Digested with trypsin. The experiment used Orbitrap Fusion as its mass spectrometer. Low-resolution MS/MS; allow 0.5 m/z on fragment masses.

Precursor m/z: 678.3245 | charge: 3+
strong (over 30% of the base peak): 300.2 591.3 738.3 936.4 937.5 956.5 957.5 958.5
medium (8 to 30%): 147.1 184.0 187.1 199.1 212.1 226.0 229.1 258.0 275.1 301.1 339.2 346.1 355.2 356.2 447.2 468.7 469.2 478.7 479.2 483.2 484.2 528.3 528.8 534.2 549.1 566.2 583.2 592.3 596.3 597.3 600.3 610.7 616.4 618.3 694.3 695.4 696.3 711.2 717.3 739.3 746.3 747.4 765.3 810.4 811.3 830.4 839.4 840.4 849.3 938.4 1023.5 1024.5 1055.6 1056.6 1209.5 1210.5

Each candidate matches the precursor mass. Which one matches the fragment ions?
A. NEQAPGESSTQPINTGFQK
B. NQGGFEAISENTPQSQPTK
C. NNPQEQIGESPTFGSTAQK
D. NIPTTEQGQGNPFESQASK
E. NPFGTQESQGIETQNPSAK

C, which is NNPQEQIGESPTFGSTAQK. Count of matched b and y ions: 8 for A, 4 for B, 15 for C, 3 for D and 2 for E.

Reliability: secure
Identified fragments: 591.3 -> y6, 738.3 -> y7, 936.4 -> y9, 839.4 -> y8, 711.2 -> b6, 468.7 -> y9(2+), 739.3 -> y7 13C, 229.1 -> b2, 1023.5 -> y10, 583.2 -> b5, 840.4 -> y8 13C, 1024.5 -> y10 13C, 1209.5 -> y12, 346.1 -> y3, 275.1 -> y2, 447.2 -> y4, 549.1 -> b10(2+), 534.2 -> y5, 566.2 -> b5-NH3, 147.1 -> y1